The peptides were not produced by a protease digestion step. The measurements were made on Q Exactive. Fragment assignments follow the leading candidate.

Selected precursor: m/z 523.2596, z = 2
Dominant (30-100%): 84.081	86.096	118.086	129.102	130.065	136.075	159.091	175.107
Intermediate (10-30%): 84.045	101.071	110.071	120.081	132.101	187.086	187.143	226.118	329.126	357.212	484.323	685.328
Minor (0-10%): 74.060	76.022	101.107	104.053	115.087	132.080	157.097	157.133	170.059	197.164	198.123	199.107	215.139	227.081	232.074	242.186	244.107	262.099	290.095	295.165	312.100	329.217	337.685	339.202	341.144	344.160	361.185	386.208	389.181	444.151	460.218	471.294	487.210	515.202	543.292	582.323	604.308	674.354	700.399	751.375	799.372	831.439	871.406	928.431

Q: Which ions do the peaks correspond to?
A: 84.045: Imm-Q-NH3, 84.081: Imm-K-NH3, 86.096: Imm-L/I, 101.071: Imm-Q, 101.107: a1, 118.086: y1, 157.097: y2-H2O, 159.091: Imm-W, 175.107: y2, 242.186: b2, 329.126: PQC internal, 329.217: a3, 339.202: b3-H2O, 341.144: DPQ internal, 357.212: b3, 361.185: y3, 444.151: DPQC internal, 515.202: PQCW internal, 582.323: b5, 685.328: b6, 871.406: b7, 928.431: b8

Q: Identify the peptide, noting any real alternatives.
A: KLDPQCWGV - confident, 99%